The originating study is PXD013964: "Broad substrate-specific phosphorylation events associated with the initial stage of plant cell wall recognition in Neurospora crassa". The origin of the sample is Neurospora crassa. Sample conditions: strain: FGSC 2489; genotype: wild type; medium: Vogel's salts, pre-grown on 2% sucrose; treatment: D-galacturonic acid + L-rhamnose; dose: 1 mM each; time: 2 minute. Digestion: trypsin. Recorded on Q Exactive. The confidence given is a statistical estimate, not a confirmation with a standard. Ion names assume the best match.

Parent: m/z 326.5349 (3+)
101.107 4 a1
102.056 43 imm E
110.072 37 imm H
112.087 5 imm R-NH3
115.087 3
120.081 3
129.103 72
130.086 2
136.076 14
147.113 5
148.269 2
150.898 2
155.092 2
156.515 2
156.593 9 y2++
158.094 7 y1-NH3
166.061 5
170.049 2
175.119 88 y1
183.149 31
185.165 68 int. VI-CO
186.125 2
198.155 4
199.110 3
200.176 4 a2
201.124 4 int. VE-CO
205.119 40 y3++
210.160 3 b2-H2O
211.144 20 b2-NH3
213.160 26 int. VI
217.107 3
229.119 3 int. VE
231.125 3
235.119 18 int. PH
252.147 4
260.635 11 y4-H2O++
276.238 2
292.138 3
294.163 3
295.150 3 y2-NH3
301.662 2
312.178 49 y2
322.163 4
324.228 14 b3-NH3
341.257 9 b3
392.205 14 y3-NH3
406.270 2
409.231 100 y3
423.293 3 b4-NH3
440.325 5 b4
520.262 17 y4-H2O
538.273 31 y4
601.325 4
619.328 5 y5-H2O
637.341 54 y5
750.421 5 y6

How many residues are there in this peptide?
It has 8 residues.

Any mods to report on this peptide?
No reportable modification.

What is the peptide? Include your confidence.
KVIVEPHR
Confidence: 99%
Also possible: none close

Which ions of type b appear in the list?
b3 and b4.

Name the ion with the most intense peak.
That's y3 at m/z 409.231, in other words the last 3 residues (PHR), charge 1+.